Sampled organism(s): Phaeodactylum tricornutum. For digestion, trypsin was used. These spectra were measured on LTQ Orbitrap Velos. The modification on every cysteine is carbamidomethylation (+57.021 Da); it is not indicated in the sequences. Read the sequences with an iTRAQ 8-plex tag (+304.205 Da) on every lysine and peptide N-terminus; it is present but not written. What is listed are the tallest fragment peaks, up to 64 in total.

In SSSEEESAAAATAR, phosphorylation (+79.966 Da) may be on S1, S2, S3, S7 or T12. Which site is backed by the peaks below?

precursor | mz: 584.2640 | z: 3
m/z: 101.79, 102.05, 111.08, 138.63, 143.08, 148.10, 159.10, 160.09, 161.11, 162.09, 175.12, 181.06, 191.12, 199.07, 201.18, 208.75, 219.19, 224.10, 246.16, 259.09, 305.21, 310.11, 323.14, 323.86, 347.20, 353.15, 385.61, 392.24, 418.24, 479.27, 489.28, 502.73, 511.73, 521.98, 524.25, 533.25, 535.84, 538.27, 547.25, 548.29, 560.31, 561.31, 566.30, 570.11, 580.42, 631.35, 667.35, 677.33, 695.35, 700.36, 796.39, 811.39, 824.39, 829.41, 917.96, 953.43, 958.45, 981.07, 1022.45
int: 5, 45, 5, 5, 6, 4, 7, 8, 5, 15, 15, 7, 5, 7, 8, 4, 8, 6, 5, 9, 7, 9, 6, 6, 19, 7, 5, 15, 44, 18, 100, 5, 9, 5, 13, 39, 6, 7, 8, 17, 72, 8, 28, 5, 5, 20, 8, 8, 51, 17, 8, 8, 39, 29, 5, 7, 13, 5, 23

For b3 at 566.30, b4 at 695.35 and b5 at 824.39, S7 gives a match and placement on S3 gives none. On the basis of b3 at 566.30, b4 at 695.35 and b5 at 824.39, the site that fits is S7, not S2. The ion evidence from y4 at 418.24, y5 at 489.28 and y6 at 560.31 matches a modified S7 and not a modification on T12. So it is S7: SSSEEES[Phospho]AAAATAR.

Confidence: almost certain, 99%
Peaks accounted for: 102.05 Imm-E, 143.08 int AA, 175.12 y1, 246.16 y2, 259.09 int EE, 305.21 cleaved tag, 347.20 y3, 392.24 b1, 418.24 y4, 479.27 b2, 489.28 y5, 548.29 b3-18, 560.31 y6, 566.30 b3, 631.35 y7, 667.35 a4, 677.33 b4-18, 695.35 b4, 796.39 a5, 824.39 b5, 829.41 y9-98, 953.43 b6, 958.45 y10-98, 1022.45 b7-98